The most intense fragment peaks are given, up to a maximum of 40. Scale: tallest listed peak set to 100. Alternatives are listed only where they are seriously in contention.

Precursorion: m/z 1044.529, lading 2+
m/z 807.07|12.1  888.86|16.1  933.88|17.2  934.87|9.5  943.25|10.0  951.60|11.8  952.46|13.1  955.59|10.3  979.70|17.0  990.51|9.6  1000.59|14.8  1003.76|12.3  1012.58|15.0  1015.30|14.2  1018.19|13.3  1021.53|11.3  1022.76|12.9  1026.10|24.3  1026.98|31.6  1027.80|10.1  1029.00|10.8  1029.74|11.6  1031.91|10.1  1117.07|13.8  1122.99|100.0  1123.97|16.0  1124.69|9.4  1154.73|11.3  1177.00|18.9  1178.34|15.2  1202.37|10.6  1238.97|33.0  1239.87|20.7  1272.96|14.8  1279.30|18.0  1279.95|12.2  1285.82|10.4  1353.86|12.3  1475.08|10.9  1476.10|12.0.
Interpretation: NAPILLLDEASSAVESESSR - 0.60 or anything else - 0.40
Measured neutral mass: 2087.043 Da
Matched peaks:
m/z 807.07|12.1[unassigned]  888.86|16.1[unassigned]  933.88|17.2[unassigned]  934.87|9.5[unassigned]  943.25|10.0[unassigned]  951.60|11.8[y9]  952.46|13.1[y18++]  955.59|10.3[unassigned]  979.70|17.0[b9]  990.51|9.6[unassigned]  1000.59|14.8[unassigned]  1003.76|12.3[unassigned]  1012.58|15.0[unassigned]  1015.30|14.2[unassigned]  1018.19|13.3[unassigned]  1021.53|11.3[unassigned]  1022.76|12.9[unassigned]  1026.10|24.3[unassigned]  1026.98|31.6[unassigned]  1027.80|10.1[unassigned]  1029.00|10.8[unassigned]  1029.74|11.6[unassigned]  1031.91|10.1[unassigned]  1117.07|13.8[unassigned]  1122.99|100.0[unassigned]  1123.97|16.0[unassigned]  1124.69|9.4[unassigned]  1154.73|11.3[unassigned]  1177.00|18.9[unassigned]  1178.34|15.2[unassigned]  1202.37|10.6[unassigned]  1238.97|33.0[y12]  1239.87|20.7[y12 isotope]  1272.96|14.8[unassigned]  1279.30|18.0[unassigned]  1279.95|12.2[unassigned]  1285.82|10.4[unassigned]  1353.86|12.3[y13]  1475.08|10.9[unassigned]  1476.10|12.0[unassigned].

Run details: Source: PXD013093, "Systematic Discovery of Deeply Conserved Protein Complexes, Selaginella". The sample is from Selaginella moellendorffii. The sample: run type: fraction series; material: green tissue; extract: native protein extract, size exclusion chromatography; fraction: SEC fraction 04. Cleavage enzyme: trypsin. Instrument of acquisition: Orbitrap Fusion Lumos. Fragments were measured at unit resolution, so match them within 0.5 m/z.